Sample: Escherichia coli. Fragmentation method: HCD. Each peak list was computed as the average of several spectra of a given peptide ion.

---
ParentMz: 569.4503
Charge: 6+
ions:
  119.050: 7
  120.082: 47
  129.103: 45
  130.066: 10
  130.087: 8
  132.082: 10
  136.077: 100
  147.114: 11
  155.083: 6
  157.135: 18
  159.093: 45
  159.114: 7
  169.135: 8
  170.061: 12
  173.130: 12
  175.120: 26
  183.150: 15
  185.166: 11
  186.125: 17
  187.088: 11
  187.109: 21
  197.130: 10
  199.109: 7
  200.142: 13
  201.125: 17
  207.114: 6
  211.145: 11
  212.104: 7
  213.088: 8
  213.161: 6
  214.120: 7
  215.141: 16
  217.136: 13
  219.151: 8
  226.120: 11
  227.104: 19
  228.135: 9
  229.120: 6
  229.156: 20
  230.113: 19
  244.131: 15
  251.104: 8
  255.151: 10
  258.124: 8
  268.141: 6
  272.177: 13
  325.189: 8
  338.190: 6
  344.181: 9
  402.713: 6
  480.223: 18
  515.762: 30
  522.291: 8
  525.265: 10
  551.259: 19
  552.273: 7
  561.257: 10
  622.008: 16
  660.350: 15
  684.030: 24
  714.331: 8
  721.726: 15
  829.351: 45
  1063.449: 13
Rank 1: Q[Gln->pyro-Glu]RPDAYDYAWLADALDRLHKPEEAAAMRR, probability 99%
Chemical formula: C150H227N45O45S
Calculated monoisotopic mass: 3410.6578 Da
Cleavages seen: 15 of 28
Protein: Protein HemY (hemY, P0ACB7)
Taxon: Escherichia coli
Residues whose order the peaks leave open: Q1-R2, P3-D4, Y8-A9, A14-D16, R17-K20, P21-E22, A24-R28
Peaks accounted for: 175.120: y1, 338.190: y6(2+), 402.713: y7(2+), 515.762: y9(2+), 344.181: y9(3+), 522.291: y13(3+), 622.008: y16(3+), 660.350: y17(3+), 684.030: y18(3+), 721.726: y19(3+), 268.141: b2, 480.223: b4, 551.259: b5, 714.331: b6, 829.351: b7, 1063.449: b9, 199.109: int(PE-CO), 201.125: int(LD-CO), 213.088: int(PD), 214.120: int(AAA), 227.104: int(PE), 229.120: int(LD), 258.124: int(AW), 136.077: Imm-Y, 159.093: Imm-W